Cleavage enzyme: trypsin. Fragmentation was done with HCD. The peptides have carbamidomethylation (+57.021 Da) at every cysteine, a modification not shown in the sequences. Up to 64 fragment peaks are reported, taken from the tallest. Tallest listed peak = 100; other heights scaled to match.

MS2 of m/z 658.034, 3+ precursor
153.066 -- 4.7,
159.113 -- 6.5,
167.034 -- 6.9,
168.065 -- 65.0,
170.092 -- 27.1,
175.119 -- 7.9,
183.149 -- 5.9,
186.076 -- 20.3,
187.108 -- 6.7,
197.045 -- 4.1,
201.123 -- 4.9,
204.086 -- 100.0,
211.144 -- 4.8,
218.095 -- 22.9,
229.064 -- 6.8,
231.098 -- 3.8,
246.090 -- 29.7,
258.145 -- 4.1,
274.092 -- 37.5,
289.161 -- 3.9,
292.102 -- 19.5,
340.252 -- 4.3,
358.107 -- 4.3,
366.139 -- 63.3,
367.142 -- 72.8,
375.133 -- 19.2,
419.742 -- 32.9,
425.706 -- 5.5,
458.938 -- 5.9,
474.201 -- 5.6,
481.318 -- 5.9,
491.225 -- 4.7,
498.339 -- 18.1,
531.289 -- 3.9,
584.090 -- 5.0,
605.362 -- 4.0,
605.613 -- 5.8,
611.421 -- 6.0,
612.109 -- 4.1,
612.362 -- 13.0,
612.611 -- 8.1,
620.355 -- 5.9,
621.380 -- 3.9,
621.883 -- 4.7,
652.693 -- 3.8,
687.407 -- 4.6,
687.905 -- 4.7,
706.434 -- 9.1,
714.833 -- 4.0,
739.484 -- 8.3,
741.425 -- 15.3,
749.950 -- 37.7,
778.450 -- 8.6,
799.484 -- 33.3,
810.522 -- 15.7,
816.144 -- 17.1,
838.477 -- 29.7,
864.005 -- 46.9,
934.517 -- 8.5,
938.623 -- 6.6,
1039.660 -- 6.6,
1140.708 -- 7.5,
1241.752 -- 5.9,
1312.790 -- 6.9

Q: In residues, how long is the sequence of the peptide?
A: Peptide length = 18 residues.

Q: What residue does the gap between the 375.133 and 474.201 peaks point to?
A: The step is 99.068; valine (V) has residue mass 99.068 and matches it.

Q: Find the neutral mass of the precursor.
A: Computed: 1971.080 Da. Method: (m/z − 1.00728) × 3.

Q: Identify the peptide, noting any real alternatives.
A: NMEVSVATTTKAQIPILR (confidence 99%)

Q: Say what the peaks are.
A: {"864.005": "y16^2+", "749.950": "y14^2+", "799.484": "y15^2+", "246.090": "b2", "218.095": "a2", "375.133": "b3", "498.339": "y4", "810.522": "y7", "706.434": "y13^2+", "739.484": "y6", "175.119": "y1", "1140.708": "y10", "1312.790": "y12", "229.064": "b2-NH3", "1039.660": "y9", "611.421": "y5", "1241.752": "y11", "474.201": "b4", "621.883": "y11^2+ M+1", "358.107": "b3-NH3", "258.145": "int(SVA)", "621.380": "y11^2+"}